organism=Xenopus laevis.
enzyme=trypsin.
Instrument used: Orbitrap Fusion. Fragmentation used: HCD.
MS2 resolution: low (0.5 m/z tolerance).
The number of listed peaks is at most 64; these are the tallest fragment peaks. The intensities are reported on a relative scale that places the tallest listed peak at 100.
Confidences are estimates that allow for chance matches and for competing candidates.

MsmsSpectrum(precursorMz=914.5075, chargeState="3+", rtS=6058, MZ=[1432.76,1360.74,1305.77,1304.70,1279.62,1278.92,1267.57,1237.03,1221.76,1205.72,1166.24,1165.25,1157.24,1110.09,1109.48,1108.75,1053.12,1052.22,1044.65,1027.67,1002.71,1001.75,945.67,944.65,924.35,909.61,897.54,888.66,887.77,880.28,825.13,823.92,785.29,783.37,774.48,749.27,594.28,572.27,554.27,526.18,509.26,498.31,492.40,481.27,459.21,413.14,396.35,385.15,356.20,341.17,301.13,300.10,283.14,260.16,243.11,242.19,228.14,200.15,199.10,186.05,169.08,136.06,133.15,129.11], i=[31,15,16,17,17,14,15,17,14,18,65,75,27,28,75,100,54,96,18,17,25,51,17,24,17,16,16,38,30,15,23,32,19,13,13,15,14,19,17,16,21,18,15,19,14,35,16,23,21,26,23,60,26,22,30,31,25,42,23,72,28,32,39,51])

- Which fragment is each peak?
  y2 +IK 260.16 | y10 1205.72 | y11 +V 1304.70 | y12 +Q 1432.76 | y14++ +TI 823.92 | y15++ +Q 887.77 | y16++ +L 944.65 | y17++ +N 1001.75 | y18++ +T 1052.22 | y19++ +L 1108.75 | y20++ +L 1165.25 | y21++ +L 1221.76 | y22++ +N 1278.92 | b2 +GQ 186.05 | b3 +N 300.10 | b4 +L 413.14 | b5 +L 526.18 | y1-H2O 129.11 | y2-H2O 242.19 | b2-NH3 169.08 | b3-NH3 283.14 | b5-NH3 509.26 | a4 385.15 | a5 498.31 | y11 M+1 1305.77

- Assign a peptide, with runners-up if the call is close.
  GQNLLLTNLQTIQVTLERSETEIK - secure

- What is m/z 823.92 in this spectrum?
  It is y14++ at m/z 823.92: the last 14 residues (TIQVTLERSETEIK), charge 2+.